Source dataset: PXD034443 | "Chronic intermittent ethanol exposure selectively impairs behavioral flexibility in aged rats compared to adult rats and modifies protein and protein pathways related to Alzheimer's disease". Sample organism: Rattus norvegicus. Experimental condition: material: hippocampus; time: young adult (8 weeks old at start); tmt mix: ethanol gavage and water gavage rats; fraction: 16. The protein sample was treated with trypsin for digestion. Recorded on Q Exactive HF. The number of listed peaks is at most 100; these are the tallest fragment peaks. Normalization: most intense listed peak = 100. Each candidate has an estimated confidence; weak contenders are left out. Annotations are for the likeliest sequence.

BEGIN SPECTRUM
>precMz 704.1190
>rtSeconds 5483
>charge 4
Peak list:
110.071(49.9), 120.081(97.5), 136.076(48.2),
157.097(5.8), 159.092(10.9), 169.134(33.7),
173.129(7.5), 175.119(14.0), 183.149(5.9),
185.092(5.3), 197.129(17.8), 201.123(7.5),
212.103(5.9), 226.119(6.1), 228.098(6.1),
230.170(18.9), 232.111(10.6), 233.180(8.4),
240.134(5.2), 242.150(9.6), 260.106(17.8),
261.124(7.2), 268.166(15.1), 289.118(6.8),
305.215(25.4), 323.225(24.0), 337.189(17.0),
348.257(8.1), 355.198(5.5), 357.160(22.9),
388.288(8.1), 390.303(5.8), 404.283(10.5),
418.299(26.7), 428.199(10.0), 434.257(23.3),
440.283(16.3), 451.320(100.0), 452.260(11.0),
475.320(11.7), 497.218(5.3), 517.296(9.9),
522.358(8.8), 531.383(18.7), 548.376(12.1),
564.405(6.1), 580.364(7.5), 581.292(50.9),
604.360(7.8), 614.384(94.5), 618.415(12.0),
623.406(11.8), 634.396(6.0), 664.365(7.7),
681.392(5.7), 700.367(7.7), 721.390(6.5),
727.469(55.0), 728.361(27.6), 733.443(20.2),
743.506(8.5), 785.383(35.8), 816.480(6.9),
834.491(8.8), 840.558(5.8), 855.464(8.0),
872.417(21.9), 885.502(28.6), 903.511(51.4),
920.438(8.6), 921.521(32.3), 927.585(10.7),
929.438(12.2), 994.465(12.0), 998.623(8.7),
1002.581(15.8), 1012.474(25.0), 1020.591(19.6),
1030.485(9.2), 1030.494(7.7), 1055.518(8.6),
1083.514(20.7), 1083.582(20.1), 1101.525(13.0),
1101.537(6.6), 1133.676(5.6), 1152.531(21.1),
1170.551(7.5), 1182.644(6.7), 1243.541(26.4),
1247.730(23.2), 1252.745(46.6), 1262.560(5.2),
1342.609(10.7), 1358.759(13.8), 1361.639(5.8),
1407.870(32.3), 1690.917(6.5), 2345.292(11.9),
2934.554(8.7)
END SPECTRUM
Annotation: 451.320: y1, 120.081: F immonium, 614.384: y2, 727.469: y3, 581.292: b2, 136.076: Y immonium, 785.383: b4, 728.361: b3, 1243.541: b9-H2O, 305.215: cleaved tag, 1012.474: b7-H2O, 434.257: b1, 357.160: internal-VC[Carbamidomethyl]P, 872.417: b5, 1083.514: b8-H2O, 268.166: internal-PVA, 1101.525: b8, 929.438: b6, 927.585: y5, 1342.609: b10-H2O, 428.199: internal-C[Carbamidomethyl]PVA, 517.296: b2-CH4SO, 1030.485: b7, 998.623: y6, 700.367: a3, 664.365: b3-CH4SO, 721.390: b4-CH4SO, 840.558: y4, 355.198: internal-PVAS
Call: [TMTpro]-EM[Oxidation]FGSGTAC[Carbamidomethyl]VVC[Carbamidomethyl]PVASILYK[TMTpro] (confidence 0.99)
Modified residues: a TMTpro tag on the N-terminus, oxidation on M2, carbamidomethylation on C9, carbamidomethylation on C12 and a TMTpro tag on K20 | Molecular formula: C112[13C]14H203N25[15N]4O36S3 | Intensity explained: 46% | Cleavages seen: 14 of 19 | Precursor neutral mass: 2812.447 Da